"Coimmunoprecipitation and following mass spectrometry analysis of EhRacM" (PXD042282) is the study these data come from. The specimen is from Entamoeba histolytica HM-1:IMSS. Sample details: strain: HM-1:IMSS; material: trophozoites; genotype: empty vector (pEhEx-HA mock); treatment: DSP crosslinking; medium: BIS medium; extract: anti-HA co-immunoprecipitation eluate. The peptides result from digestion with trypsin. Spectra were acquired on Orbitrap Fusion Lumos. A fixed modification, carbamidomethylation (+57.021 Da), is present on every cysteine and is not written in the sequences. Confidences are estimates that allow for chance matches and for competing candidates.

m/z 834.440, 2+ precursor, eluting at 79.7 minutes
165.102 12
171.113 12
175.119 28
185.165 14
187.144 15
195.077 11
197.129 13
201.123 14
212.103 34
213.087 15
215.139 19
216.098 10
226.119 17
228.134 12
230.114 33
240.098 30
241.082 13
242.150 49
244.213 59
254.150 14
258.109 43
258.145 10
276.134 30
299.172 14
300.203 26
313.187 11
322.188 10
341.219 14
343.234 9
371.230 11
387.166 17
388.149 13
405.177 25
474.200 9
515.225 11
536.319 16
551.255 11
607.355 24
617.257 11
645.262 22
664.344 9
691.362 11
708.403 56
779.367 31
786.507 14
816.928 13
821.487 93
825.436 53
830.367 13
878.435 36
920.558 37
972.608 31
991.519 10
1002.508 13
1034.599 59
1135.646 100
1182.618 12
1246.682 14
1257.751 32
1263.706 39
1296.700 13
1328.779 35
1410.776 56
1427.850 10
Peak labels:
y1 +R 175.12
y2 +F 322.19
y4 +TL 536.32
y5 +A 607.36
y6 +T 708.40
y7 +L 821.49
y8 +V 920.56
y9 +N 1034.60
y10 +T 1135.65
y11 +Q 1263.71
y12 +F 1410.78
b2 +QE 258.11
b3 +F 405.18
y11-NH3 1246.68
b2-H2O 240.10
b2-NH3 241.08
b3-H2O 387.17
b3-NH3 388.15
b4-H2O 515.23
b5-NH3 617.26
b7-NH3 830.37
a2 230.11
parent-H2O++ 825.44
int LT-CO 187.14
int LT-H2O 197.13
int LT 215.14
int TN 216.10
int FQ 276.13
Peptide candidates:
#1 QEFQTNVLTATLFR, 99%
Molecular formula: C75H118N20O23
Intensity explained: 57%
Backbone bonds with an ion: 11 of 13
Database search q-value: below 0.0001
Protein match: Ras GTPase-activating protein, putative (EHI_105250, C4M129)
Species: Entamoeba histolytica
Likely also present: GAIVAGDISVLNTIVVK, 2+, precursor 835.00. Ions: b3 242.15, b4 341.22, y7 786.51, y9 972.61, y13 1328.78, y14 1427.85